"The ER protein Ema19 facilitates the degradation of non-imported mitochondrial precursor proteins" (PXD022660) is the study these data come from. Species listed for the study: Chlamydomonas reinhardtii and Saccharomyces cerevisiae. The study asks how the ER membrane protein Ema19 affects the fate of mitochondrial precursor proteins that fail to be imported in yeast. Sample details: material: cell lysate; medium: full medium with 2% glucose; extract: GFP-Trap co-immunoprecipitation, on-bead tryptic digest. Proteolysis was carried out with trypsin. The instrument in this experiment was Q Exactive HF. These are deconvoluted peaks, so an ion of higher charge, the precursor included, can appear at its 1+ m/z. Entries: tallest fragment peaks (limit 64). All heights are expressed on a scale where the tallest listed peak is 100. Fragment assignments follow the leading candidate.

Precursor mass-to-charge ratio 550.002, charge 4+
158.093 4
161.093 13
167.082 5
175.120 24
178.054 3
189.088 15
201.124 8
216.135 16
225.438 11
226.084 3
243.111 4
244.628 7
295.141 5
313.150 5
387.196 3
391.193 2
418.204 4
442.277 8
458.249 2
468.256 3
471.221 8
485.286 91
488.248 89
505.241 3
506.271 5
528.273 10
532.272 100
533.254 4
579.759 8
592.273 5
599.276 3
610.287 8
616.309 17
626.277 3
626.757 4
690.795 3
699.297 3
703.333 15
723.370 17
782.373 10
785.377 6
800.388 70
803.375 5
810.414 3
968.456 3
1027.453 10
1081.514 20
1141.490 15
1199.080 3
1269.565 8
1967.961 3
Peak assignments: 175.12 (y(1) +R), 391.19 (y(3) +SE), 488.25 (y(4) +P), 244.63 (y(4) 2+), 616.31 (y(5) +Q), 703.33 (y(6) +S), 800.39 (y(7) +P), 216.14 (b(2) +SK), 1027.45 (b(9)), 1141.49 (b(10) +N), 1269.57 (b(11) +Q), 699.30 (b(12) 2+ +Q), 158.09 (y(1)-NH3), 471.22 (y(4)-NH3), 599.28 (y(5)-NH3), 782.37 (y(7)-H2O), 626.28 (b(11)-H2O 2+), 626.76 (b(11)-NH3 2+), 690.80 (b(12)-NH3 2+), 161.09 (internal-TS-CO), 189.09 (internal-TS), 243.11 (internal-NQ), 295.14 (internal-QPS-H2O), 313.15 (internal-QPS)
Proposed peptide: SKTSNEHNENQQPSQPSER (confidence 0.99)
Theoretical neutral mass: 2195.9792 Da
Intensity explained: 51%
Protein: Vacuolar protein sorting-associated protein 17 (VPS17, P32913)